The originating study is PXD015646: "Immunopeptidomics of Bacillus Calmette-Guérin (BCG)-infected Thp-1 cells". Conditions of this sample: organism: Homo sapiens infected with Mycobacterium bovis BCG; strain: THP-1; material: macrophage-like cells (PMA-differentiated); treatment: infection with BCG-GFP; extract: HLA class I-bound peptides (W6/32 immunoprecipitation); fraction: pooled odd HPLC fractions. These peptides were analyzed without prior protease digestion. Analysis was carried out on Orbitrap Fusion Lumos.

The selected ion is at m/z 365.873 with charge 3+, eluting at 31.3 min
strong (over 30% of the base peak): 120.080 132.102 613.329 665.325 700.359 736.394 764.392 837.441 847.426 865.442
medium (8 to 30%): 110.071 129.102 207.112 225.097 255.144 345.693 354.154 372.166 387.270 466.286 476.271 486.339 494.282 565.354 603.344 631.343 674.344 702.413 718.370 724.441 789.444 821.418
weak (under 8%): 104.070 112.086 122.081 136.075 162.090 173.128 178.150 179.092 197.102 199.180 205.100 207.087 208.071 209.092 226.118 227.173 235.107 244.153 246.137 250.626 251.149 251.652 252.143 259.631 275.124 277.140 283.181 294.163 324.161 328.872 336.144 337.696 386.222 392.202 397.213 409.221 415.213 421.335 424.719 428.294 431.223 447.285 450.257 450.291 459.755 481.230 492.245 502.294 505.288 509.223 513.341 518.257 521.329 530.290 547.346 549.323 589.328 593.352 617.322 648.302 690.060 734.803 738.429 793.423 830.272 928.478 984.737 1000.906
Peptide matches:
- FSHHRVTVL | secure
Chemical formula: C50H78N16O12 | Monoisotopic mass: 1094.5985 Da | Share of listed intensity explained: 53% | Backbone bonds with an ion: 7 of 8 | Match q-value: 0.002 | Protein match: Beta-alanine-activating enzyme (AASDH, Q4L235)
Identified fragments:
mz,ion
132.102,y1
724.441,y6
235.107,b2
372.166,b3
509.223,b4
665.325,b5
764.392,b6
865.442,b7
354.154,b3-H2O
648.302,b5-NH3
324.161,b5-H2O^2
847.426,b7-H2O
207.112,a2
481.230,a4
736.394,a6
837.441,a7
197.102,int(SH-CO)
207.087,int(SH-H2O)
225.097,int(SH)
275.124,int(HH)
494.282,int(HRVT)
530.290,int(HHRV)
110.071,imm H
112.086,imm R-NH3
120.080,imm F
Another precursor seems to contribute: KSGGTSLSFLV (3+, m/z 365.87): b5 431.223, b6 518.257, b7 631.343, b8 718.370